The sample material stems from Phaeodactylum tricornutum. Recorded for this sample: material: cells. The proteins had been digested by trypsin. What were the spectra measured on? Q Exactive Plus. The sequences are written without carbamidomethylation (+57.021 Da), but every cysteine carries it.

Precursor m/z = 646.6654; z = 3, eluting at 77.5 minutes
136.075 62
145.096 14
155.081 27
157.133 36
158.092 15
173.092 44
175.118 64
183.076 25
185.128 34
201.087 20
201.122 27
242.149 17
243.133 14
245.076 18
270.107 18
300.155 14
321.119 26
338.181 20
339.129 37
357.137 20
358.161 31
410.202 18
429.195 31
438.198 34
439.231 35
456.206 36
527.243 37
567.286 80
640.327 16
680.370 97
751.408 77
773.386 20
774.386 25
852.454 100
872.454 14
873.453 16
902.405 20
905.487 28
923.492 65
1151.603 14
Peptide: EASSVALEDLATALQTYR
Match probability: 0.99
Modifications: none
Elemental formula: C83H136N22O31
Precursor mass error: +0.1 ppm
Bond coverage: 11 of 17
Observed mass: 1936.974 Da
Fragment matches:
136.075 62 Y immonium
145.096 14 ?
155.081 27 ?
157.133 36 int. AL-28
158.092 15 y(1)-17
173.092 44 a(2)
175.118 64 y(1)
183.076 25 b(2)-18
185.128 34 int. AL
201.087 20 b(2)
201.122 27 ?
242.149 17 int. LQ
243.133 14 int. LE
245.076 18 int. ED
270.107 18 b(3)-18
300.155 14 int. DLA
321.119 26 ?
338.181 20 y(2)
339.129 37 ?
357.137 20 b(4)-18
358.161 31 int. LED
410.202 18 ?
429.195 31 int. ALED
438.198 34 ?
439.231 35 y(3)
456.206 36 b(5)-18
527.243 37 b(6)-18
567.286 80 y(4)
640.327 16 b(7)-18
680.370 97 y(5)
751.408 77 y(6)
773.386 20 ?
774.386 25 ?
852.454 100 y(7)
872.454 14 ?
873.453 16 ?
902.405 20 b(9)
905.487 28 y(8)-18
923.492 65 y(8)
1151.603 14 y(10)